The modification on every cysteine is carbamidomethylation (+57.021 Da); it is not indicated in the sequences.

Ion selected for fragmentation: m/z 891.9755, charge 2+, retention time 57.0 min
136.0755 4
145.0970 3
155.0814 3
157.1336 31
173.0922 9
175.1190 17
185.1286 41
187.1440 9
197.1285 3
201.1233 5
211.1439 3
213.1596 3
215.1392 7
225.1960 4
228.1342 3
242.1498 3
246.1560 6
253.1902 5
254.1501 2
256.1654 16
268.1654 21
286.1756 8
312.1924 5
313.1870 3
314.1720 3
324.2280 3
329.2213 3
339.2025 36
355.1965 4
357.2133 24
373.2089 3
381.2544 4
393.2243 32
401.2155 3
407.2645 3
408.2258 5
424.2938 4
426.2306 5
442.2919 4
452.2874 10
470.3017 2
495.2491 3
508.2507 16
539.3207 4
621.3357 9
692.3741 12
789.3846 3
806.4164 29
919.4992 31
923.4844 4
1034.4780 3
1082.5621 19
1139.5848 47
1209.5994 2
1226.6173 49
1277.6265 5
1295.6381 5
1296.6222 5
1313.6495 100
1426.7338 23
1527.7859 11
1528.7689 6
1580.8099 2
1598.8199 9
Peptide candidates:
1. AIATLSSGYLNALDFAR: near certain
Chemical formula: C80H127N21O25
Mass error: +2.9 ppm
Share of listed intensity explained: 88%
Bonds covered: 15 of 16
Neutral mass: 1781.936 Da
Order taken from the database: A1-I2
Fragment ions:
136.08	imm Y
145.10	int(AT-CO)
155.08	int(AT-H2O)
157.13	a2
173.09	int(AT)
175.12	y1
185.13	b2
187.14	int(TL-CO)
197.13	int(TL-H2O)
201.12	int(LS)
215.14	int(TL)
228.13	int(LN)
246.16	y2
256.17	b3
268.17	int(IAT-H2O)
286.18	int(IAT)
329.22	a4
339.20	b4-H2O
357.21	b4
373.21	int(ATLS)
393.22	y3
452.29	b5-H2O
470.30	b5
508.25	y4
539.32	b6-H2O
621.34	y5
692.37	y6
789.38	y7-NH3
806.42	y7
919.50	y8
1082.56	y9
1139.58	y10
1209.60	y11-NH3
1226.62	y11
1295.64	y12-H2O
1296.62	y12-NH3
1313.65	y12
1426.73	y13
1527.79	y14
1580.81	y15-H2O
1598.82	y15

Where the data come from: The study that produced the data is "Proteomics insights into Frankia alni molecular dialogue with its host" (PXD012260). Species of origin: Frankia alni ACN14a. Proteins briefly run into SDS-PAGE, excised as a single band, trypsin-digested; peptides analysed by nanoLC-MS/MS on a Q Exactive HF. Experimental condition: strain: ACN14a. For digestion, trypsin was used.